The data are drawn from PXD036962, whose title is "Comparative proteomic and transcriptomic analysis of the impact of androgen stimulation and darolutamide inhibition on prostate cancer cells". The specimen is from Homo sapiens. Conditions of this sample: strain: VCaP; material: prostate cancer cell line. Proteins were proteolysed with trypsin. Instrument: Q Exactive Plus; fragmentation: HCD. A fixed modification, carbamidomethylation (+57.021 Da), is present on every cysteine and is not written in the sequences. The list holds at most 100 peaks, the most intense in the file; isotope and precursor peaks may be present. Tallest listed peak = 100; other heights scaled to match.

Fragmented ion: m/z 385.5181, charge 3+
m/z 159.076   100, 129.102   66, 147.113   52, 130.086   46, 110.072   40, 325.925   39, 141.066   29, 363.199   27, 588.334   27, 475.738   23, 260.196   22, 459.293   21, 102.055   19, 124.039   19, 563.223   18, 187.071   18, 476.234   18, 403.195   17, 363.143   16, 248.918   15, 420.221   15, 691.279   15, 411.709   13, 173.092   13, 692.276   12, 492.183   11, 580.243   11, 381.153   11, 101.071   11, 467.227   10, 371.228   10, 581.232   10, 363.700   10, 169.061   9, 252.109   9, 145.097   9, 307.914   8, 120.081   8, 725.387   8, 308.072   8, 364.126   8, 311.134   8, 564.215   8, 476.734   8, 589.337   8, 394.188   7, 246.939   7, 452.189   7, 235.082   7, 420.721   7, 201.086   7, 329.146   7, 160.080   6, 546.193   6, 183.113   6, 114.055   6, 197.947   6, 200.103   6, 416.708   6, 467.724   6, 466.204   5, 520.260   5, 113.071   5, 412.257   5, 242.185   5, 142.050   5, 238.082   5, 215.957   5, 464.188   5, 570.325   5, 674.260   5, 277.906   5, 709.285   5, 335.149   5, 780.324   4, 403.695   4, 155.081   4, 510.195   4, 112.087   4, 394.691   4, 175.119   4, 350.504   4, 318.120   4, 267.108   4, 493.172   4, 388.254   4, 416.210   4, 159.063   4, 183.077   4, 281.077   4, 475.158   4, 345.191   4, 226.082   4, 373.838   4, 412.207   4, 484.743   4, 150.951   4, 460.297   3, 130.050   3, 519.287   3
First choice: DAENHEAQLK
Reliability: near certain
Modifications: none; Chemical formula: C47H75N15O19; Theoretical neutral mass: 1153.5364 Da; Error: -3.4 ppm; Share of listed intensity explained: 62%; Backbone bonds with an ion: 9 of 9; Organism: Homo sapiens; Precursor neutral mass: 1153.532 Da; Order not fixed by the main ion series: none
Ion assignments: 101.071 -> Q immonium | 102.055 -> E immonium | 110.072 -> H immonium | 129.102 -> y1-18 | 130.086 -> y1-17 | 147.113 -> y1 | 159.076 -> a2 | 160.080 -> a2 isotope | 169.061 -> b2-18 | 173.092 -> AE-28 internal | 183.077 -> AE-18 internal | 187.071 -> b2 | 200.103 -> AQ internal | 201.086 -> AE internal | 242.185 -> y2-18 | 252.109 -> NH internal | 260.196 -> y2 | 267.108 -> HE internal | 311.134 -> EAQ-18 internal | 329.146 -> EAQ internal | 363.143 -> ENH-18 internal | 363.199 -> y6^2 | 363.700 -> y6^2 isotope | 371.228 -> y3-17 | 381.153 -> ENH internal | 388.254 -> y3 | 411.709 -> y7-17^2 | 412.207 -> y7-17^2 isotope | 420.221 -> y7^2 | 420.721 -> y7^2 isotope | 452.189 -> AENH internal | 459.293 -> y4 | 460.297 -> y4 isotope | 466.204 -> HEAQ internal | 475.738 -> y8-18^2 | 476.234 -> y8-17^2 | 476.734 -> y8-17^2 isotope | 484.743 -> y8^2 | 510.195 -> ENHE internal | 520.260 -> y9^2 | 570.325 -> y5-18 | 588.334 -> y5 | 589.337 -> y5 isotope | 725.387 -> y6